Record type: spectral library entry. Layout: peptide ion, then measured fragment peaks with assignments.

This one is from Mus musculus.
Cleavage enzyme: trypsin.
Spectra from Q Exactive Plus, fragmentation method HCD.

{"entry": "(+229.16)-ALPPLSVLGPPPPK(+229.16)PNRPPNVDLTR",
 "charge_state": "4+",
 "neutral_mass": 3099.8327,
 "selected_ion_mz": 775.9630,
 "ions": [[155.081, 1488, "internal-GP"], [175.118, 3252, "y1"], [230.169, 8822, "intact tag"], [256.174, 3937], [301.206, 2332, "b1"], [304.701, 2972], [315.258, 3341], [343.253, 5310], [377.217, 1400], [389.249, 3869, "y3"], [395.753, 3388], [404.758, 1477], [414.290, 9999, "b2"], [456.336, 3227], [511.342, 1166, "b3"], [527.373, 4122], [610.687, 1218, "y14^3"], [643.037, 1511, "y15^3"], [674.441, 4183], [675.388, 2621, "y16^3"], [694.395, 1454, "y17^3"], [721.477, 1993, "b5"], [732.423, 1089], [790.499, 4279, "b6-H2O"], [808.509, 3397, "b6"], [878.388, 2837], [907.590, 1135], [915.525, 2118, "y14^2"], [916.027, 2617, "y14^2 isotope"], [964.051, 3418, "y15^2"], [1012.579, 3587, "y16^2"], [1025.456, 1670], [1041.089, 3217, "y17^2"], [1041.590, 5099, "y17^2 isotope"], [1096.495, 2118], [1097.628, 1253, "y18^2"], [1160.651, 1241], [1209.578, 3488], [1393.698, 1240], [1394.700, 2897]]}
Posterior probability: 0.99